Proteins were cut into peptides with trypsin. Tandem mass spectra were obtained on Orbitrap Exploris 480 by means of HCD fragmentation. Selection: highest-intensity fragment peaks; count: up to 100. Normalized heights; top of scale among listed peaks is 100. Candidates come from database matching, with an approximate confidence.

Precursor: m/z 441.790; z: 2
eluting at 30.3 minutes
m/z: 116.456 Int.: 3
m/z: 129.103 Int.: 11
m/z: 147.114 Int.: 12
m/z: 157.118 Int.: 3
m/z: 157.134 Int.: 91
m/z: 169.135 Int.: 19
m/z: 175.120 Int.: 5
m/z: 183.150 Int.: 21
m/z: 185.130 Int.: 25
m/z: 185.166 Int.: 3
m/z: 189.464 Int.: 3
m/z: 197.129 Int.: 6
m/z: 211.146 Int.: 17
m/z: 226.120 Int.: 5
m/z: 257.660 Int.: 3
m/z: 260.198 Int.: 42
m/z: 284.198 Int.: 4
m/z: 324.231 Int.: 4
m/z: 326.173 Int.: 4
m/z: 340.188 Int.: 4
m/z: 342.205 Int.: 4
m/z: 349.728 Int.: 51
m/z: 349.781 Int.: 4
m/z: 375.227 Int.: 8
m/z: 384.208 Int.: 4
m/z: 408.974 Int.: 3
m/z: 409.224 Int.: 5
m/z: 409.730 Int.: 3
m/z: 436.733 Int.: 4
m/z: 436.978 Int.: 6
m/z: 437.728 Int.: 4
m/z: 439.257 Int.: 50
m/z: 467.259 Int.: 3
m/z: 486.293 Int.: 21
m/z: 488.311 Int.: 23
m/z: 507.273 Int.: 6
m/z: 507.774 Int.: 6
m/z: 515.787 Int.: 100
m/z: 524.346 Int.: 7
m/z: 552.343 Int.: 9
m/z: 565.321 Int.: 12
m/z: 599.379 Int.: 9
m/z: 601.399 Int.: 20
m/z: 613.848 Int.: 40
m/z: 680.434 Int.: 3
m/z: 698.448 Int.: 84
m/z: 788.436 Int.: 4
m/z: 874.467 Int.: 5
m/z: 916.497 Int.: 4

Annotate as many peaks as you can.
147.114 = y1 +K, 260.198 = y2 +L, 375.227 = y3 +D, 488.311 = y4 +L, 601.399 = y5 +L, 698.448 = y6 +P, 349.728 = y6++, 185.130 = b2 +AI, 129.103 = y1-H2O, 680.434 = y6-H2O, 157.134 = a2, 183.150 = internal-IP-CO, 211.146 = internal-IP, 324.231 = internal-IPL, 342.205 = internal-LLD, 439.257 = internal-PLLD, 552.343 = internal-PLLDL

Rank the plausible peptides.
AIPLLDLK - secure

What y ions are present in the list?
y1, y2, y3, y4, y5 and y6.

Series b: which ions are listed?
b2.